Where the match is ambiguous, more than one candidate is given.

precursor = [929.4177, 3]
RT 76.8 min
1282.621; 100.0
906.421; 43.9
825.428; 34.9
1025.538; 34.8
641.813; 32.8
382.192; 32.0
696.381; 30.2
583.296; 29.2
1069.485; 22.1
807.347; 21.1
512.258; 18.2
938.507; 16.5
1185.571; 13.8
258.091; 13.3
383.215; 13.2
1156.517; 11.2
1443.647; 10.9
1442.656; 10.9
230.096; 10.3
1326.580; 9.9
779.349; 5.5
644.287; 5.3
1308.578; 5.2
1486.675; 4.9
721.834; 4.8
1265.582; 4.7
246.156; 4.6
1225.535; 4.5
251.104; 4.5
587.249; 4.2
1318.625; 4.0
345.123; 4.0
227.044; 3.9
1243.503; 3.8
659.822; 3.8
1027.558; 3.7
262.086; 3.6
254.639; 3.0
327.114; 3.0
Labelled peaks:
  246.156 y2 +AR
  383.215 y3 +H
  512.258 y4 +E
  583.296 y5 +A
  696.381 y6 +L
  825.428 y7 +E
  938.507 y8 +L
  1025.538 y9 +S
  1185.571 y10 +C(+57.02)
  1282.621 y11 +P
  641.813 y11 2+
  1442.656 y12 +C(+57.02)
  721.834 y12 2+
  382.192 b3 +IMH
  644.287 b5 +FD
  807.347 b6 +Y
  906.421 b7 +V
  1069.485 b8 +Y
  1156.517 b9 +S
  1225.535 b10-H2O
  1326.580 b11-H2O
  230.096 int. C(+57.02)P-CO
  251.104 int. YS
  258.091 int. C(+57.02)P
  262.086 int. TC(+57.02)
  327.114 int. PC(+57.02)S-H2O
  345.123 int. PC(+57.02)S
  587.249 int. PC(+57.02)SLE
ID: IMHFDYVYSSTC(+57.02)PC(+57.02)SLELAEHAR (0.99)
Elemental formula: C121H180N32O38S3 | Calculated monoisotopic mass: 2785.2298 Da | Share of listed intensity explained: 91% | Cleavages seen: 17 of 22 | Species: Paracoccus denitrificans | Stretches of unproven order: I1-H3, F4-D5, S10-T11, A22-R23

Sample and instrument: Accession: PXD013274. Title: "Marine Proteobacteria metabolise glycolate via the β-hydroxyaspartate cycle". In terms of species, the sample is from Paracoccus denitrificans PD1222. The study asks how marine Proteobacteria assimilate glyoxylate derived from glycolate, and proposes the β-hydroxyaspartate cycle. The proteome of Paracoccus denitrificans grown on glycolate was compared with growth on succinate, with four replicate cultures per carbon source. Sample details: strain: PD1222; material: cells; time: mid-exponential phase; extract: SDS lysate, tryptic peptides (SP3). Protease for the digest: trypsin. Measured on Q Exactive.